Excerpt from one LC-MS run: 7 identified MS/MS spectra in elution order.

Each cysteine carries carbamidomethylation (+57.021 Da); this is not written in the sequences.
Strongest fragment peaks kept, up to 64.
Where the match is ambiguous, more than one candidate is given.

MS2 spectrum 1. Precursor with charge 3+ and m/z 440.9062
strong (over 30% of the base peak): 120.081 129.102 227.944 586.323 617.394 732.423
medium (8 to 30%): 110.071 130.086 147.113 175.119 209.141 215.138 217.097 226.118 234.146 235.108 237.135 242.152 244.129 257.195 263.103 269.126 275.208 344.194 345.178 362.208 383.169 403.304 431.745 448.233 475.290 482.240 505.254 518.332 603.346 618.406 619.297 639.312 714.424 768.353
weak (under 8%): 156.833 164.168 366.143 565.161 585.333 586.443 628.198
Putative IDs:
  HVPGGGNVQIQSK	99%
Backbone bonds with an ion: 9 of 12
Order not shown by the fragments: H1-V2, P3-G5
Assignments: Imm-H at 110.071; y1-H2O at 129.102; y1-NH3 at 130.086; y1 at 147.113; a2 at 209.141; y2 at 234.146; b2 at 237.135; int. PGGG at 269.126; y3-H2O at 344.194; y3-NH3 at 345.178; y3 at 362.208; int. PGGGN at 383.169; b5 at 448.233; y4 at 475.290; int. PGGGNV at 482.240; b6 at 505.254; y5-H2O at 585.333; y5-NH3 at 586.323; y5 at 603.346; b7 at 619.297

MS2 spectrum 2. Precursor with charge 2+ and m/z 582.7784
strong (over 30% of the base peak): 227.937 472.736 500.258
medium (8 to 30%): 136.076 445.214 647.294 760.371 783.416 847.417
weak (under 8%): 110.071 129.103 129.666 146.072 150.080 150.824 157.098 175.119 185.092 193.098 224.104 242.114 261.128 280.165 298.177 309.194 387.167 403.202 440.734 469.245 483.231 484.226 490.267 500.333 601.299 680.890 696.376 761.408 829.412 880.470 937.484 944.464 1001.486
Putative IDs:
  YGPSLM(ox)PGGNR	99%
Backbone bonds with an ion: 8 of 10
Order not shown by the fragments: G8-N10
Assignments: Imm-Y at 136.076; int. PS-CO at 157.098; y1 at 175.119; int. PS at 185.092; a2 at 193.098; int. GPS-H2O at 224.104; int. GPS at 242.114; int. LM(ox) at 261.128; int. PSL-H2O at 280.165; int. PSL at 298.177; b4-H2O at 387.167; y4 at 403.202; y9-CH4SO++ at 440.734; int. PSLM(ox) at 445.214; y9++ at 472.736; y5-NH3 at 483.231; y5 at 500.258; b6-CH4SO at 601.299; y6 at 647.294; y7-CH4SO at 696.376; y7 at 760.371; y8-CH4SO at 783.416; y8 at 847.417; y9-CH4SO at 880.470; y10-CH4SO at 937.484; y9 at 944.464; y10 at 1001.486

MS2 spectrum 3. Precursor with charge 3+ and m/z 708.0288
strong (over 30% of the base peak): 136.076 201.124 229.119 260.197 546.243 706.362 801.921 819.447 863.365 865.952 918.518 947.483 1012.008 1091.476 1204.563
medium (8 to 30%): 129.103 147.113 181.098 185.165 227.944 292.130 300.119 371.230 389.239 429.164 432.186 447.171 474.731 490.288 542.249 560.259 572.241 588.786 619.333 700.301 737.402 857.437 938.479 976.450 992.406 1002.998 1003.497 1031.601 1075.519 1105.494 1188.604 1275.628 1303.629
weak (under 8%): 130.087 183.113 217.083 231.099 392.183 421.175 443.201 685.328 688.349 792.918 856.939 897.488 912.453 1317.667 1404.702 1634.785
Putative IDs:
  VEYQEGRNDLVISETELK	99%
Backbone bonds with an ion: 15 of 17
Order not shown by the fragments: G6-N8
Assignments: y1-H2O at 129.103; y1-NH3 at 130.087; Imm-Y at 136.076; y1 at 147.113; a2 at 201.124; int. SE at 217.083; b2 at 229.119; int. ET at 231.099; y2 at 260.197; int. YQ at 292.130; y3-H2O at 371.230; y3 at 389.239; b3 at 392.183; int. EYQ at 421.175; int. GRND at 443.201; int. SETE at 447.171; y4 at 490.288; b9++ at 546.243; y5 at 619.333; y6-H2O at 688.349; y6 at 706.362; y13++ at 737.402; y14-H2O++ at 792.918; y14++ at 801.921; y7 at 819.447; y15-H2O++ at 856.939; y15-NH3++ at 857.437; y15++ at 865.952; y8 at 918.518; y16-H2O++ at 938.479; y16++ at 947.483; b8 at 976.450; y17-H2O++ at 1002.998; y17-NH3++ at 1003.497; y17++ at 1012.008; y9 at 1031.601; b9 at 1091.476; b10 at 1204.563; a11 at 1275.628; b11 at 1303.629

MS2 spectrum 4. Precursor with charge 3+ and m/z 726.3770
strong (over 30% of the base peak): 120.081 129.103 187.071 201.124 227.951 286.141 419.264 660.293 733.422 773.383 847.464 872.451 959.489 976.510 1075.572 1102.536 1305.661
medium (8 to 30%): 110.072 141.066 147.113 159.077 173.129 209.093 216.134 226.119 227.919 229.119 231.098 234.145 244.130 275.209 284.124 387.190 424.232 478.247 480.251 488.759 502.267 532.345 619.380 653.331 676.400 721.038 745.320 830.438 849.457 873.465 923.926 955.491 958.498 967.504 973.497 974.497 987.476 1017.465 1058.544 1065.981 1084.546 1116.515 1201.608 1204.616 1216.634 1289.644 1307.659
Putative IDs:
  DKGPDFLVTEVENGGSLGSKK	99%
Backbone bonds with an ion: 15 of 20
Order not shown by the fragments: D1-K2, G3-F6, G18-S19
Assignments: Imm-F at 120.081; y1-H2O at 129.103; y1 at 147.113; int. VT-CO at 173.129; int. VT at 201.124; a2 at 216.134; b2-H2O at 226.119; int. EV at 229.119; int. TE at 231.098; b2 at 244.130; y2 at 275.209; b3-NH3 at 284.124; b7++ at 387.190; y4 at 419.264; y9++ at 424.232; b9-H2O++ at 478.247; y10-NH3++ at 480.251; y10++ at 488.759; y5 at 532.345; y6 at 619.380; y13++ at 653.331; b6 at 660.293; y7 at 676.400; y8 at 733.422; b7 at 773.383; y9-NH3 at 830.438; y9 at 847.464; b8 at 872.451; b9-H2O at 955.491; y10-H2O at 958.498; y10-NH3 at 959.489; y19++ at 967.504; b9 at 973.497; b9 iso1 at 974.497; y10 at 976.510; y11-NH3 at 1058.544; y11 at 1075.572; b10-H2O at 1084.546; b10 at 1102.536; b11 at 1201.608; y12 at 1204.616; y13 at 1305.661

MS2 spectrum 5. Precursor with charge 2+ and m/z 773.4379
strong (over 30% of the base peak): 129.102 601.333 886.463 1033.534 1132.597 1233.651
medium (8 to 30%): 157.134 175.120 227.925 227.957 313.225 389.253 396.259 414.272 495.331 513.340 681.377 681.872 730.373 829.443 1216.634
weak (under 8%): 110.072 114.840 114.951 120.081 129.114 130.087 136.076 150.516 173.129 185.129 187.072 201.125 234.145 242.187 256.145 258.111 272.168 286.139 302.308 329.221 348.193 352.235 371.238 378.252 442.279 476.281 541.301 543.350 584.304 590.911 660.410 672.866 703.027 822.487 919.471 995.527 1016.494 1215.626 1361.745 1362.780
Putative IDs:
  ALKTVFGVEPDLTR	99%
Backbone bonds with an ion: 10 of 13
Order not shown by the fragments: A1-L2, P10-D11, L12-T13
Assignments: Imm-F at 120.081; Imm-R at 129.114; a2 at 157.134; int. TV-CO at 173.129; y1 at 175.120; b2 at 185.129; int. TV at 201.125; int. LK at 242.187; int. GVE at 286.139; b3 at 313.225; int. KTV at 329.221; int. TVF at 348.193; y3-H2O at 371.238; y3 at 389.253; b4-H2O at 396.259; b4 at 414.272; b5-H2O at 495.331; b5 at 513.340; y5-NH3 at 584.304; y5 at 601.333; b6 at 660.410; y12-NH3++ at 672.866; y12++ at 681.377; y6 at 730.373; y7 at 829.443; y8 at 886.463; y9 at 1033.534; y10 at 1132.597; y11-NH3 at 1216.634; y11 at 1233.651; y12 at 1361.745

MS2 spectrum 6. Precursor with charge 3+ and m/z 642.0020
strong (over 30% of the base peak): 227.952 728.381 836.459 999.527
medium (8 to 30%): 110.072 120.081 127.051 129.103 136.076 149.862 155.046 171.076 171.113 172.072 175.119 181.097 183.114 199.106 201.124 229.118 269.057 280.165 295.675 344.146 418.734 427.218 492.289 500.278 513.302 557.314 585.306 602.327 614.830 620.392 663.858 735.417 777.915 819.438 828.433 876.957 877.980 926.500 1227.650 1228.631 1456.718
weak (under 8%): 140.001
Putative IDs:
  GNPTVEVDLYTDKGLFR	99%
Backbone bonds with an ion: 12 of 16
Order not shown by the fragments: G1-N2, D8-L9, G14-F16
Assignments: Imm-F at 120.081; Imm-Y at 136.076; b2-NH3 at 155.046; int. GL at 171.113; b2 at 172.072; y1 at 175.119; int. PT-H2O at 181.097; int. TV-H2O at 183.114; int. PT at 199.106; int. TV at 201.124; int. VE at 229.118; int. EVD at 344.146; y7++ at 418.734; int. PTVE at 427.218; y4 at 492.289; y5 at 620.392; y11++ at 663.858; y12++ at 728.381; y6 at 735.417; y13++ at 777.915; y7-NH3 at 819.438; y14++ at 828.433; y7 at 836.459; y15++ at 876.957; y8 at 999.527; y10 at 1227.650

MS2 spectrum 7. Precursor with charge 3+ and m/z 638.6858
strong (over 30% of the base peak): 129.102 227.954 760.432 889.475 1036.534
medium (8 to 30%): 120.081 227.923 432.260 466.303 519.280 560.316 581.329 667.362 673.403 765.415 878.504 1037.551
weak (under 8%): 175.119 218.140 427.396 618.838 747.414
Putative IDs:
  (pyro)-QLKLDPSIFESLQKER	99%
Backbone bonds with an ion: 11 of 15
Order not shown by the fragments: Q1-L4, K14-E15
Assignments: Imm-F at 120.081; y1 at 175.119; y3 at 432.260; b4 at 466.303; y4 at 560.316; b5 at 581.329; y10++ at 618.838; y11++ at 667.362; y5 at 673.403; b7-H2O at 747.414; y6 at 760.432; b7 at 765.415; b8 at 878.504; y7 at 889.475; y8 at 1036.534

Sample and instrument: Organisms in this study: Mus musculus and Heterocephalus glaber. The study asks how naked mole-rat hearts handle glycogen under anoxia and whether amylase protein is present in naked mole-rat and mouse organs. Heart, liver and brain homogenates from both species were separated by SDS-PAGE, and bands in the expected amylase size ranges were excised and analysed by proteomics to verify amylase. Experimental condition: extract: in-gel tryptic digest. The enzyme used for digestion was trypsin. Spectra from Orbitrap Exploris 480, fragmentation method HCD.